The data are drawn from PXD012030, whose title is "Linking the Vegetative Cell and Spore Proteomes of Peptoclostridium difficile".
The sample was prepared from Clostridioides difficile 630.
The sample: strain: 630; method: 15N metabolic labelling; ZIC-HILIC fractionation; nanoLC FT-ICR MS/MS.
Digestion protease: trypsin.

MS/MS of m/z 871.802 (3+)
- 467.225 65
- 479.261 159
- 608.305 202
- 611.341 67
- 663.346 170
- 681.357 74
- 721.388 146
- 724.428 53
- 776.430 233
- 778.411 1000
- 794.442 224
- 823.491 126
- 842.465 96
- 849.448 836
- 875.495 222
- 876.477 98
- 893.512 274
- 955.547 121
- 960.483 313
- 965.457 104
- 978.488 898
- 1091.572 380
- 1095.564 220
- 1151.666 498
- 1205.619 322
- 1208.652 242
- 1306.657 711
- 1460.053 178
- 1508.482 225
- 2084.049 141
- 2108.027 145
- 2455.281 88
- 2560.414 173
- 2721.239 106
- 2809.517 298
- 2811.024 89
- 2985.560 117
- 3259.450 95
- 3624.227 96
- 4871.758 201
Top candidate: EINQPVIVSDIVTNLEAGLEFANK
Estimated probability: 99%
Could also be: none
Modified residues: none
Elemental formula: C116H189N29O39
Matched intensity: 70%
Bonds covered: 14 of 23
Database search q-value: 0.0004
Protein match: Carbamoyl phosphate synthase large chain (carB1, Q181J0)
Protein positions: 138-161
Peak identities: 778.411 y7; 978.488 y9; 849.448 y8; 1306.657 y12; 1091.572 y10; 1205.619 y11; 960.483 y9-H2O; 893.512 b8; 1208.652 b11; 776.430 b7-H2O; 794.442 b7; 875.495 b8-H2O; 1095.564 b10; 608.305 y5; 663.346 b6-H2O; 479.261 y4; 721.388 y6; 876.477 b8-NH3; 681.357 b6; 611.341 PVIVSD internal; 467.225 b4-H2O